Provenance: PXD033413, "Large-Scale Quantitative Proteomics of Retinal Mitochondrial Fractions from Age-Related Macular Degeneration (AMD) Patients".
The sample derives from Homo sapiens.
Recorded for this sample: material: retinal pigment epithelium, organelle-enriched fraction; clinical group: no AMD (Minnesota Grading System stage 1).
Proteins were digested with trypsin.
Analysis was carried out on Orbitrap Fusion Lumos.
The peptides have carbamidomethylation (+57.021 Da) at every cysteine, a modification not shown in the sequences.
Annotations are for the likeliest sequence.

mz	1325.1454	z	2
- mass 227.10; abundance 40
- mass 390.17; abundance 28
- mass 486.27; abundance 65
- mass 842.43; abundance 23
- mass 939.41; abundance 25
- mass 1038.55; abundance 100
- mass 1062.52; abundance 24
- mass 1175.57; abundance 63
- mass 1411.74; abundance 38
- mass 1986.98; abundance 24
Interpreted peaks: y4 486.27; y7 842.43; y9 1038.55; y12 1411.74; y18²⁺ 1062.52; y20²⁺ 1175.57; internal PE 227.10; internal PEY 390.17
ID: DALPEYSTFDVNMKPVVQEPNQK (probable)
PTMs: none
Error: -1.1 ppm
Intensity explained: 89%
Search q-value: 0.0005
Organism: Homo sapiens
Measured neutral mass: 2648.276 Da